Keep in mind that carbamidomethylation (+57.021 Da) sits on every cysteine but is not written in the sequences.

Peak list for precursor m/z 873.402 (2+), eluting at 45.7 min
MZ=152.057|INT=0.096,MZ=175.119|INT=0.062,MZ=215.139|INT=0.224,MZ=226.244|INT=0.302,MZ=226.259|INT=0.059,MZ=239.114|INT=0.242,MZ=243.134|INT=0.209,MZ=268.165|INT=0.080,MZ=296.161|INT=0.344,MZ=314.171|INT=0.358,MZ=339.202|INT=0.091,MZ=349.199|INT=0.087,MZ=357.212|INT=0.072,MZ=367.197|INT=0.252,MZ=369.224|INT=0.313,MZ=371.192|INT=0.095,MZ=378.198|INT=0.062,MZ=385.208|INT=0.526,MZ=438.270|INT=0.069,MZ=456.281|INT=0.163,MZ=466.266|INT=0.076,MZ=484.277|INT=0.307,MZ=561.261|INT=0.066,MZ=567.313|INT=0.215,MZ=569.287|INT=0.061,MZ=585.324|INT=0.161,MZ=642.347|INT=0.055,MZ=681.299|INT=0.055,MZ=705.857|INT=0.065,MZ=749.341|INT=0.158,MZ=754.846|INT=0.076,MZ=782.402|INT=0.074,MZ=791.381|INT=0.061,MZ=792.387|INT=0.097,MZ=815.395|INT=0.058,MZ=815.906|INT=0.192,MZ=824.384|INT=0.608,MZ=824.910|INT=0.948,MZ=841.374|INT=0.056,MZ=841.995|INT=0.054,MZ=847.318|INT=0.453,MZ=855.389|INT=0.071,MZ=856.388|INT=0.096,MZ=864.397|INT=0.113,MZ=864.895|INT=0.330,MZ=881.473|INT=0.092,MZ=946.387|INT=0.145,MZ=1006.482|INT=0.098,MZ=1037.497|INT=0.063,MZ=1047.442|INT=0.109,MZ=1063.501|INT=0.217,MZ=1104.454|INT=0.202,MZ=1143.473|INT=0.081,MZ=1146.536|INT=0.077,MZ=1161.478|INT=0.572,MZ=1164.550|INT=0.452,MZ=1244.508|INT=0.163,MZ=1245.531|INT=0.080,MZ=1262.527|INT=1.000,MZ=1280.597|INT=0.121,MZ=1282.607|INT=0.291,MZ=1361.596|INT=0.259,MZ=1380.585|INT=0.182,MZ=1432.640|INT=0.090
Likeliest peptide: ELAAVTGGTVSTNS[Phospho]GSSK (65%); alternatively ELAAVTGGTVSTNSGSS[Phospho]K (15%); alternatively ELAAVTGGTVSTNSGS[Phospho]SK (10%)
These differ only in where the modification sits.
Fragment matches (best match):
MZ=152.057|INT=0.096 <?>,MZ=175.119|INT=0.062 <?>,MZ=215.139|INT=0.224 <a2>,MZ=226.244|INT=0.302 <?>,MZ=226.259|INT=0.059 <?>,MZ=239.114|INT=0.242 <?>,MZ=243.134|INT=0.209 <b2>,MZ=268.165|INT=0.080 <?>,MZ=296.161|INT=0.344 <b3-H2O>,MZ=314.171|INT=0.358 <b3>,MZ=339.202|INT=0.091 <?>,MZ=349.199|INT=0.087 <?>,MZ=357.212|INT=0.072 <a4>,MZ=367.197|INT=0.252 <b4-H2O>,MZ=369.224|INT=0.313 <?>,MZ=371.192|INT=0.095 <?>,MZ=378.198|INT=0.062 <y4>,MZ=385.208|INT=0.526 <b4>,MZ=438.270|INT=0.069 <?>,MZ=456.281|INT=0.163 <a5>,MZ=466.266|INT=0.076 <b5-H2O>,MZ=484.277|INT=0.307 <b5>,MZ=561.261|INT=0.066 <y6-H3PO4>,MZ=567.313|INT=0.215 <b6-H2O>,MZ=569.287|INT=0.061 <?>,MZ=585.324|INT=0.161 <b6>,MZ=642.347|INT=0.055 <b7>,MZ=681.299|INT=0.055 <y14++>,MZ=705.857|INT=0.065 <?>,MZ=749.341|INT=0.158 <y8-H3PO4>,MZ=754.846|INT=0.076 <?>,MZ=782.402|INT=0.074 <b9-H2O>,MZ=791.381|INT=0.061 <?>,MZ=792.387|INT=0.097 <?>,MZ=815.395|INT=0.058 <?>,MZ=815.906|INT=0.192 <?>,MZ=824.384|INT=0.608 <?>,MZ=824.910|INT=0.948 <?>,MZ=841.374|INT=0.056 <?>,MZ=841.995|INT=0.054 <?>,MZ=847.318|INT=0.453 <y8>,MZ=855.389|INT=0.071 <?>,MZ=856.388|INT=0.096 <?>,MZ=864.397|INT=0.113 <precursor-H2O++>,MZ=864.895|INT=0.330 <precursor-NH3++>,MZ=881.473|INT=0.092 <b10-H2O>,MZ=946.387|INT=0.145 <y9>,MZ=1006.482|INT=0.098 <y11-H3PO4>,MZ=1037.497|INT=0.063 <?>,MZ=1047.442|INT=0.109 <y10>,MZ=1063.501|INT=0.217 <y12-H3PO4>,MZ=1104.454|INT=0.202 <y11>,MZ=1143.473|INT=0.081 <y12-H2O>,MZ=1146.536|INT=0.077 <?>,MZ=1161.478|INT=0.572 <y12>,MZ=1164.550|INT=0.452 <y13-H3PO4>,MZ=1244.508|INT=0.163 <y13-H2O>,MZ=1245.531|INT=0.080 <?>,MZ=1262.527|INT=1.000 <y13>,MZ=1280.597|INT=0.121 <?>,MZ=1282.607|INT=0.291 <?>,MZ=1361.596|INT=0.259 <y14>,MZ=1380.585|INT=0.182 <?>,MZ=1432.640|INT=0.090 <y15>

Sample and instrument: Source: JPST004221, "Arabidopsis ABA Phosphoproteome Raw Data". Organism: Arabidopsis thaliana. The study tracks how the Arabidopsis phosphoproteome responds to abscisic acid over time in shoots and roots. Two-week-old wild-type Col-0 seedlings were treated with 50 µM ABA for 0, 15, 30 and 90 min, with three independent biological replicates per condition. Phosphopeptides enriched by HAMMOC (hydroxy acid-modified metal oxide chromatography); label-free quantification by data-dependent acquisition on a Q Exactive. Experimental condition: strain: Col-0; genotype: wild type; material: root; treatment: abscisic acid (ABA); dose: 50 µM; time: 0 min; extract: phosphopeptide enrichment (HAMMOC). The digest was prepared with trypsin. Run on Q Exactive, fragmented with HCD.